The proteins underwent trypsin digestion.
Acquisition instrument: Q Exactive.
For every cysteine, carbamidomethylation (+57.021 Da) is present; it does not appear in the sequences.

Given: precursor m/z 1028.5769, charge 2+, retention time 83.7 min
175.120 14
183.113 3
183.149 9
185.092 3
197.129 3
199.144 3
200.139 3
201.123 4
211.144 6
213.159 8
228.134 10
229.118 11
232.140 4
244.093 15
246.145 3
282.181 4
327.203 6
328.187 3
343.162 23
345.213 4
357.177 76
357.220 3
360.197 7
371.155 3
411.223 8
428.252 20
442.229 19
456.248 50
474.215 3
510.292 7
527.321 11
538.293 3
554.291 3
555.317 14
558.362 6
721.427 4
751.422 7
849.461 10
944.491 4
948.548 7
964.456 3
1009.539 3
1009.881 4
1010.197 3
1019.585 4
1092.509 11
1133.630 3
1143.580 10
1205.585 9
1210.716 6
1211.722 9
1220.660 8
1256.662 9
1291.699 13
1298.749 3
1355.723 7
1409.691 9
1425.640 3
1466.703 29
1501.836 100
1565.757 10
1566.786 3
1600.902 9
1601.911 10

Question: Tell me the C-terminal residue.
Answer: That is lysine (K).

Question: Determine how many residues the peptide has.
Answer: Number of residues: 19.

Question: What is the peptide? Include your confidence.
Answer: LDQVVPIASNAVQYAQIVK (99%)

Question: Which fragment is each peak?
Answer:
183.149 internal PI-CO
197.129 internal VP
199.144 internal VV
200.139 internal QV-CO
201.123 a2
211.144 internal PI
213.159 internal IV
228.134 internal QV
229.118 b2
244.093 internal DQ
282.181 internal PIA
327.203 internal QVV
343.162 internal DQV
357.177 b3
428.252 a4
442.229 internal DQVV
456.248 b4
510.292 y9 2+
527.321 a5
554.291 internal PIASNA
555.317 b5
558.362 y5
721.427 y6
751.422 y14 2+
948.548 y8
1019.585 y9
1133.630 y10
1220.660 y11
1291.699 y12
1501.836 y14
1600.902 y15
1601.911 y15 13C

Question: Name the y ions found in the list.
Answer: y5, y6, y8, y9, y10, y11, y12, y14 and y15.

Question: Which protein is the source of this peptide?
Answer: Replicative DNA helicase (dnaB, Q1D285), residues 95 to 113.